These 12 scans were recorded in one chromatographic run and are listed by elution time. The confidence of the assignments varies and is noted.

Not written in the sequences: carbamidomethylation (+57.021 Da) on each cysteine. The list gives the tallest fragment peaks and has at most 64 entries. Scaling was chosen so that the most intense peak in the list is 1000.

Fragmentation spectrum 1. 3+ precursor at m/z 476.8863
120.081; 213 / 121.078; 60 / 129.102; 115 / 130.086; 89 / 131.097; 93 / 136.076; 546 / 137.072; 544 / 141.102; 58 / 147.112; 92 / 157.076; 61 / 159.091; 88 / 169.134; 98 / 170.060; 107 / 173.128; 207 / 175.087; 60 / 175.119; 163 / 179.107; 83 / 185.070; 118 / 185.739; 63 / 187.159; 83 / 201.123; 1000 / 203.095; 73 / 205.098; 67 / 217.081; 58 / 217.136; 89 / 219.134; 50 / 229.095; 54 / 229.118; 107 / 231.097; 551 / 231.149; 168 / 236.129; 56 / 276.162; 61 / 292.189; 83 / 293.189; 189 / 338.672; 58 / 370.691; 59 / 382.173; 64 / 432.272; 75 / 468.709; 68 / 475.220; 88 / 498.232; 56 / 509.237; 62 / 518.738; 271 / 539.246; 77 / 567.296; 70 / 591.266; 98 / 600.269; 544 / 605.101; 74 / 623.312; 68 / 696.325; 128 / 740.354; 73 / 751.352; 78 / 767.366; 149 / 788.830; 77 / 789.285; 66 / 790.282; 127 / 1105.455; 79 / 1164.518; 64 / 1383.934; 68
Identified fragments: 175.119 y1 +R, 432.272 y3 +TR, 338.672 y5 2+ +ED, 475.220 y8 2+ +SAD, 518.738 y9 2+ +S, 600.269 y10 2+ +Y, 229.118 b2 +DI, 591.266 y10-H2O 2+, 201.123 a2, 136.076 imm(Y)
Rank 1: DIYSSADEDTRR as its M+1 isotope
Chance of being right: 0.99

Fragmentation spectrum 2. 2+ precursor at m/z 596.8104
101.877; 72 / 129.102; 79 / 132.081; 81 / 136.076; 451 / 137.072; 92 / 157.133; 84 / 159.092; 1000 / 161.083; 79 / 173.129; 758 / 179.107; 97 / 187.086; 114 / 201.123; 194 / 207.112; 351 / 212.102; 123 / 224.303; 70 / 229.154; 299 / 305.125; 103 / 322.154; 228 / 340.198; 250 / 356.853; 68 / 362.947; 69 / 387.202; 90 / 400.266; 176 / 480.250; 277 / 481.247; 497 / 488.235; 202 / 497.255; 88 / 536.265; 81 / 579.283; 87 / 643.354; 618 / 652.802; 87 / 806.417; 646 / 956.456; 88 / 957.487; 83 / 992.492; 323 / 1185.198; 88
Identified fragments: 400.266 y3 +RPK, 643.354 y6 +GAD, 806.417 y7 +Y, 992.492 y8 +W, 201.123 b2 +SI, 387.202 b3 +W, 129.102 y1-H2O, 488.235 y8-NH3 2+, 173.129 a2, 136.076 imm(Y), 159.092 imm(W)
Rank 1: SIWYGADRPK
Chance of being right: 0.75

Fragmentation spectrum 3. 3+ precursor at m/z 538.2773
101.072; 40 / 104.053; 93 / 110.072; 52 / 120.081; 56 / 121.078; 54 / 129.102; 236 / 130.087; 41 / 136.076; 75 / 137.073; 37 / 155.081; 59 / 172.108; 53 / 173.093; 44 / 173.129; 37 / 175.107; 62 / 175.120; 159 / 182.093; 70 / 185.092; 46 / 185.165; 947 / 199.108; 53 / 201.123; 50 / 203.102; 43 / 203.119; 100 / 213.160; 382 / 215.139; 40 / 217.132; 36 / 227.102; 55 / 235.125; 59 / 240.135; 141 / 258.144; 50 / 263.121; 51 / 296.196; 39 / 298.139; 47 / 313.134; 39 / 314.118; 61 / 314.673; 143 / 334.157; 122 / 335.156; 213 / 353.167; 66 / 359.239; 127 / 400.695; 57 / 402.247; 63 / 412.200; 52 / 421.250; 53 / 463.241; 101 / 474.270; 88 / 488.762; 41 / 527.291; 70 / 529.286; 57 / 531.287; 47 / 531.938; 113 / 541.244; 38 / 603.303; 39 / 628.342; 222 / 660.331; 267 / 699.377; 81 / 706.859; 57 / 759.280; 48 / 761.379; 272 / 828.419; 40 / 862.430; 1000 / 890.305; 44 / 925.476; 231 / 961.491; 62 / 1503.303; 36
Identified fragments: 175.120 y1 +R, 402.247 y3 +VQ, 531.287 y4 +E, 628.342 y5 +P, 314.673 y5 2+, 699.377 y6 +A, 828.419 y7 +E, 925.476 y8 +P, 463.241 y8 2+, 527.291 y9 2+ +K, 706.859 y12 2+ +MVE, 182.093 b2-H2O, 313.134 b3-H2O, 314.118 b3-NH3, 412.200 b4-H2O, 541.244 b5-H2O, 101.072 a1, 172.108 a2, 531.938 precursor-H2O 3+, 298.139 internal-PEA, 104.053 imm(M)
Rank 1: QAMVEKPEAPEVQR as its M+1 isotope
Chance of being right: 0.99

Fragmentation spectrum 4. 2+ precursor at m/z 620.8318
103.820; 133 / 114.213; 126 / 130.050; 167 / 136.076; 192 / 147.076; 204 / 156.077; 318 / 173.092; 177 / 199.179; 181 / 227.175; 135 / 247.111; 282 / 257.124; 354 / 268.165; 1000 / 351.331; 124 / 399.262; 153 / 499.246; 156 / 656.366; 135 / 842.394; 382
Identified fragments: 156.077 y1 +H, 257.124 y2 +T, 499.246 y4 +IE, 842.394 y9, 173.092 b2 +AT, 399.262 b4 +LI, 268.165 b3-H2O, 199.179 internal-LI-CO, 227.175 internal-LI
Rank 1: ATLIAAGGSIETH
Chance of being right: 0.90

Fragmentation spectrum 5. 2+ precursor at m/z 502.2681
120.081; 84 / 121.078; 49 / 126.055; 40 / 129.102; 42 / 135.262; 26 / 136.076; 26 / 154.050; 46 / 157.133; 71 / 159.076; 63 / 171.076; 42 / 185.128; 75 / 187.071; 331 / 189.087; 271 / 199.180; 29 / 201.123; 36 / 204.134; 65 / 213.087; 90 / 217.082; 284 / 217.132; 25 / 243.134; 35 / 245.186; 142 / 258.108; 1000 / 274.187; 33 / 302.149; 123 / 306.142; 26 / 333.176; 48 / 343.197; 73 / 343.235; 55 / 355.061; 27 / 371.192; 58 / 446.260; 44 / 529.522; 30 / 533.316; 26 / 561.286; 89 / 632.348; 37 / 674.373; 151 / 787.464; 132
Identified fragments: 204.134 y2 +GK, 333.176 y3 +E, 446.260 y4 +L, 561.286 y5 +D, 674.373 y6 +L, 787.464 y7 +I, 217.082 b2 +SE, 129.102 y1-H2O, 189.087 a2
Rank 1: SEILDLEGK
Chance of being right: 0.99

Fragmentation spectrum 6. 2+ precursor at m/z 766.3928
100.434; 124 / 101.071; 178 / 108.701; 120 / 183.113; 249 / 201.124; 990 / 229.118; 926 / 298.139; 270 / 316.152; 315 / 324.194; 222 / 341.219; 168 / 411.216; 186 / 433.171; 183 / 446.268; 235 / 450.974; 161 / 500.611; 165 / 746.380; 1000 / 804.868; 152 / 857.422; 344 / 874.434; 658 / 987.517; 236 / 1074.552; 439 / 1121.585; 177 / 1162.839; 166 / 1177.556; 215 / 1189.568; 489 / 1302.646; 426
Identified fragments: 446.268 y4, 746.380 y7 +GQD, 874.434 y8 +Q, 987.517 y9 +L, 1074.552 y10 +S, 1189.568 y11 +D, 1302.646 y12 +I, 229.118 b2 +EV, 857.422 y8-NH3, 324.194 b3-H2O, 201.124 a2, 298.139 internal-IDS-H2O, 316.152 internal-IDS, 101.071 imm(Q)
Rank 1: EVIDSLQGQDTGLR as its M+1 isotope
Chance of being right: 0.99

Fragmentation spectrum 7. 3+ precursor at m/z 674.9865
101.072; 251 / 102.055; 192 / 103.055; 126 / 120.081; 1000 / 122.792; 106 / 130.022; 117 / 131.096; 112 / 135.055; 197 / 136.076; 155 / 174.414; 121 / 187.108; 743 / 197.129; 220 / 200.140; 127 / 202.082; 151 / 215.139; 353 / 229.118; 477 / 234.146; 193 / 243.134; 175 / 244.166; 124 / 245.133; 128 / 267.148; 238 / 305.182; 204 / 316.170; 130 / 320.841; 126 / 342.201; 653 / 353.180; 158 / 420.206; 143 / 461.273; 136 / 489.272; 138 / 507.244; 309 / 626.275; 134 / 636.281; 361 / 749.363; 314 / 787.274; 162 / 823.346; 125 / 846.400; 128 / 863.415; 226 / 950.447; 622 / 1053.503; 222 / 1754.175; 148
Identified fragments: 234.146 y2 +SK, 305.182 y3 +A, 420.206 y4 +D, 507.244 y5 +S, 636.281 y6 +E, 749.363 y7 +L, 863.415 y8 +N, 950.447 y9 +S, 243.134 b2 +EL, 846.400 y8-NH3, 353.180 b3-H2O, 626.275 b6-NH3, 1053.503 b10-H2O, 102.055 a1, 215.139 a2, 101.072 imm(Q)
Rank 1: ELQSNADEAISNLESDASK as its M+2 isotope
Chance of being right: 0.98

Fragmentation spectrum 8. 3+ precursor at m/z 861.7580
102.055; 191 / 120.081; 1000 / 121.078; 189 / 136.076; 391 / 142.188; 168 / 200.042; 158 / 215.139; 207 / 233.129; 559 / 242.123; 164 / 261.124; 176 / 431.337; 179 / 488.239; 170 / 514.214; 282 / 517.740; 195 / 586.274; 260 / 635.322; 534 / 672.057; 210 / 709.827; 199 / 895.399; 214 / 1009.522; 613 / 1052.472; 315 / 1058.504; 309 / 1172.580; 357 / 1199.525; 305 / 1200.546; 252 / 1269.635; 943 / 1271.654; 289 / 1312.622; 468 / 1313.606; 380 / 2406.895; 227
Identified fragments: 1009.522 y9, 1172.580 y10 +Y, 1269.635 y11 +P, 635.322 y11 2+, 1052.472 b9, 1199.525 b10 +F, 1312.622 b11 +L, 517.740 b9-H2O 2+, 102.055 a1, 215.139 a2, 233.129 internal-PY-CO, 261.124 internal-PY, 120.081 imm(F), 136.076 imm(Y)
Rank 1: ELAQEHSQEFLPYGTAYLEVEK as its M+2 isotope
Chance of being right: 0.60

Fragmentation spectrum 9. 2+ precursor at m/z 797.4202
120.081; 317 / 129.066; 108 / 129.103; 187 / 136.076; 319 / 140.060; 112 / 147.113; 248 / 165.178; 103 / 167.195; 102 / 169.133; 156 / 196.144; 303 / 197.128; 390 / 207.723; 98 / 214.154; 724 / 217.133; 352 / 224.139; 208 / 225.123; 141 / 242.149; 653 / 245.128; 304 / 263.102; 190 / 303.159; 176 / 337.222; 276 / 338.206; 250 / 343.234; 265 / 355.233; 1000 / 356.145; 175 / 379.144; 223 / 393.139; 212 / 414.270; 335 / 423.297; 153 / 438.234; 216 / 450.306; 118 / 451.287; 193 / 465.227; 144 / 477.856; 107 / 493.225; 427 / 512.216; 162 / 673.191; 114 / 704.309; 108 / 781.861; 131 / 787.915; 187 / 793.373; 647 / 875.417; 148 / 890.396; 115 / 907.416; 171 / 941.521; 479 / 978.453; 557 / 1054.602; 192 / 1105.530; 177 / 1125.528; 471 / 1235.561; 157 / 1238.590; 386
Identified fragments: 147.113 y1 +K, 438.234 y3 +YQ, 793.373 y6 +PEE, 907.416 y7 +N, 978.453 y8 +A, 1125.528 y9 +F, 1238.590 y10 +L, 242.149 b2 +QL, 355.233 b3 +L, 129.103 y1-H2O, 890.396 y7-NH3, 224.139 b2-H2O, 225.123 b2-NH3, 337.222 b3-H2O, 338.206 b3-NH3, 450.306 b4-H2O, 451.287 b4-NH3, 214.154 a2, 787.915 precursor-H2O 2+, 356.145 internal-PEE, 120.081 imm(F), 136.076 imm(Y)
Rank 1: QLLLFANPEEYQK as its M+1 isotope
Chance of being right: 0.99

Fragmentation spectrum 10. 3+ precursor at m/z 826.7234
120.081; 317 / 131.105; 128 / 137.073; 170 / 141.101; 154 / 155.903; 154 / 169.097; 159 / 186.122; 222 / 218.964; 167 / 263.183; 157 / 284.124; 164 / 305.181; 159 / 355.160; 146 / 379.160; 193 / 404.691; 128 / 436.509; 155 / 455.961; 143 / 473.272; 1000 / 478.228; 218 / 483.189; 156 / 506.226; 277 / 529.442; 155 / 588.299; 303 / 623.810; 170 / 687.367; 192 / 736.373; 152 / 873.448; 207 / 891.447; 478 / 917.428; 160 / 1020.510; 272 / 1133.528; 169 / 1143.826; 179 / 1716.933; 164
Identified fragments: 305.181 y3 +TGK, 473.272 y5 +PA, 588.299 y6 +D, 687.367 y7 +V, 891.447 y9 +GF, 1020.510 y10 +E, 506.226 b5, 186.122 y2-H2O, 873.448 y9-H2O, 478.228 a5, 141.101 internal-PA-CO, 169.097 internal-PA, 284.124 internal-PEG, 355.160 internal-EGPA, 120.081 imm(F)
Rank 1: SDGFVVQTGDPEGPAEGFVDPATGK as its M+1 isotope
Chance of being right: 0.90

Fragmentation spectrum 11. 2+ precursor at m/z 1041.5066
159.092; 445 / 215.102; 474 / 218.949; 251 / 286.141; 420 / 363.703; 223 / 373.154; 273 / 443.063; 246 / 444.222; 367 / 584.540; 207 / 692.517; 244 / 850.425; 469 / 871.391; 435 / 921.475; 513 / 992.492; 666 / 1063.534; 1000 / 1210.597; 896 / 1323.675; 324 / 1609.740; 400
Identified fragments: 850.425 y9, 921.475 y10 +A, 992.492 y11 +A, 1063.534 y12 +A, 1210.597 y13 +F, 1323.675 y14 +L, 215.102 b2 +VD, 286.141 b3 +A, 871.391 b8, 159.092 imm(W)
Rank 1: VDAWDGNLFAAANSSSSGAIK as its M+1 isotope
Chance of being right: 0.90

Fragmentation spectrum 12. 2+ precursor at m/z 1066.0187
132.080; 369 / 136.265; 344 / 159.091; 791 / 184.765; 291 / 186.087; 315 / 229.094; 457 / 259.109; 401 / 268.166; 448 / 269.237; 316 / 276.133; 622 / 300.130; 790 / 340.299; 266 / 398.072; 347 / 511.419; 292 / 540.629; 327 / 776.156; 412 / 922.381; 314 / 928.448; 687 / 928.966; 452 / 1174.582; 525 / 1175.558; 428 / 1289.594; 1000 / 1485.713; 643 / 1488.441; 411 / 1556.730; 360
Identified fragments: 276.133 y2 +WA, 268.166 b3 +GPL, 1174.582 b11, 1289.594 b12 +D, 1485.713 b14 +PV, 928.448 b18 2+, 186.087 internal-AN, 229.094 internal-NN, 300.130 internal-ANN, 159.091 imm(W)
Rank 1: GPLENLNDHLADPVANNAWA
Chance of being right: 0.90

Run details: Biological source: Physcomitrium patens. Experimental condition: material: protonema; treatment: high light; time: 1 h; mixed genotypes: wild type background (plastid roGFP2 sensor line) and gr1 knockout. Protein digestion was performed with trypsin. These are HCD spectra acquired on Q Exactive.